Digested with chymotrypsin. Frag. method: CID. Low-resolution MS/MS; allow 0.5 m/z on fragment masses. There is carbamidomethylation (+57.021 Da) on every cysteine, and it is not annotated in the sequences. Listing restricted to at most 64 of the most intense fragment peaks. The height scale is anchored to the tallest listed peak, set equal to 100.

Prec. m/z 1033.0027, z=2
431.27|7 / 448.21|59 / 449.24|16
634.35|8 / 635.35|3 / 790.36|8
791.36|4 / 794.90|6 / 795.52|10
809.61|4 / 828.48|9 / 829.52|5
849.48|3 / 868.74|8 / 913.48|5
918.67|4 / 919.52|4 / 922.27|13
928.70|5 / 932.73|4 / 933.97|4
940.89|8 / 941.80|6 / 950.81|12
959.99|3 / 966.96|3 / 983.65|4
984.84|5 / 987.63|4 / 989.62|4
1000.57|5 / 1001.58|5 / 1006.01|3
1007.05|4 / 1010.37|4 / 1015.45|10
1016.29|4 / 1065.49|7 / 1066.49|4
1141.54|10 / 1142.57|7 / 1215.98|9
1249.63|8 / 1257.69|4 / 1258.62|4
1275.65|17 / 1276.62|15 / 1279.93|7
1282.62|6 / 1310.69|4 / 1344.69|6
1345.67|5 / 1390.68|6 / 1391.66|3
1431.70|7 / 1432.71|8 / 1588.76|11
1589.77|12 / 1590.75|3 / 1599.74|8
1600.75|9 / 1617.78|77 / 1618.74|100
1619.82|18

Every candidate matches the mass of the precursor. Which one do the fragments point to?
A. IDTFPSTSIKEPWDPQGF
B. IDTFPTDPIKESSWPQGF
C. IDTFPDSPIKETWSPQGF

It is B, IDTFPTDPIKESSWPQGF. Matches (b and y ions) = 10 for A, 18 for B and 10 for C.

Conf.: near certain, 99%
Fragment matches:
448.21: y4
634.35: y5 +W
1065.49: y9
1275.65: y11 +PI
1390.68: y12 +D
1588.76: y14 +PT
794.90: y14^2
1000.57: b9
1344.69: b12 +KES
1431.70: b13 +S
1617.78: b14 +W
922.27: b16^2 +PQ
950.81: b17^2 +G
431.27: y4-NH3
1258.62: y11-NH3
1599.74: b14-H2O
1600.75: b14-NH3
635.35: y5 isotope
1066.49: y9 isotope
1276.62: y11 isotope
1345.67: b12 isotope
1391.66: y12 isotope
1432.71: b13 isotope
1589.77: y14 isotope